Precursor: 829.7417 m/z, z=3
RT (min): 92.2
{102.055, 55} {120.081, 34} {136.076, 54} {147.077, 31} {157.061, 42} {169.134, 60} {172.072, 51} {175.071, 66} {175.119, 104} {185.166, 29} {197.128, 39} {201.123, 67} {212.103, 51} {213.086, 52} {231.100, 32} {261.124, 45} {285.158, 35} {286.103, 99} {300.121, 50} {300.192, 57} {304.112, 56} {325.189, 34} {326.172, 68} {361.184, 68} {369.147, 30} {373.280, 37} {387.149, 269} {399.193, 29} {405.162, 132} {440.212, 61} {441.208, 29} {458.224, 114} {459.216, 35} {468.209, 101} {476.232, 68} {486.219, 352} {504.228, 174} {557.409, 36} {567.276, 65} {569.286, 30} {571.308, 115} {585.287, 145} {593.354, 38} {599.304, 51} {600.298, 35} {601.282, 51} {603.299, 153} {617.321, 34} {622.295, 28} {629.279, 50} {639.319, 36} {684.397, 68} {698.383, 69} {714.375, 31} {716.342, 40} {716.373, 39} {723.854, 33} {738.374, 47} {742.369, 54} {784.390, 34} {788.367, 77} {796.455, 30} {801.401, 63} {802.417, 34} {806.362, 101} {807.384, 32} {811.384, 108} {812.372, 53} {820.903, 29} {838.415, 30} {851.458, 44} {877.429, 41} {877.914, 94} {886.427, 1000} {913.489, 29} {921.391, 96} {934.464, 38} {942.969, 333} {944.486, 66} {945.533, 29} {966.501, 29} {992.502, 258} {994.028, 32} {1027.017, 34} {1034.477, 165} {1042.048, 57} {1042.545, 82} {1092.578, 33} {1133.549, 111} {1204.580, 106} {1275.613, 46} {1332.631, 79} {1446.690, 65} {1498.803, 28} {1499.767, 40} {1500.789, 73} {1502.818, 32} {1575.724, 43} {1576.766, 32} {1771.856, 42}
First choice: SSETVVLPVENGAAVLDSDKDADR
Match confidence: 0.99
Chemical formula: C103H171N29O42; Calculated mass: 2486.2136 Da; Precursor mass error: -4.2 ppm; Share of listed intensity explained: 67%; Backbone bonds with an ion: 17 of 23; Residues whose order the peaks leave open: P8-V9, S18-D21, A22-D23
Peak assignments:
- 886.427: y17++
- 486.219: b5-H2O
- 942.969: y18++
- 387.149: b4-H2O
- 992.502: y19++
- 504.228: b5
- 1034.477: y9
- 603.299: b6
- 585.287: b6-H2O
- 405.162: b4
- 1133.549: y10
- 1204.580: y11
- 175.119: y1
- 806.362: y7
- 286.103: b3-H2O
- 921.391: y8
- 877.914: y17-NH3++
- 1042.545: y20++ M+1
- 1332.631: y13
- 788.367: y15++
- 476.232: a5
- 361.184: y3
- 326.172: internal PVE
- 201.123: internal TV
- 175.071: b2
- 1446.690: y14
- 567.276: y10++
- 440.212: internal PVEN
- 169.134: internal PV-CO
- 1042.048: y20++
- 300.192: internal TVV
- 304.112: b3
- 102.055: E immonium
- 213.086: internal ET-H2O
- 172.072: internal NG
- 1275.613: y12
- 1575.724: y15
- 1771.856: y17
- 157.061: b2-H2O
- 877.429: y17-H2O++
- 197.128: internal PV
- 934.464: y18-NH3++
- 231.100: internal ET
- 147.077: a2

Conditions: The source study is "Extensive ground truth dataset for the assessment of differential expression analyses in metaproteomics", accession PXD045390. Proteolysis was carried out with trypsin. Fragmentation was carried out by HCD, with Orbitrap Exploris 480 as the instrument.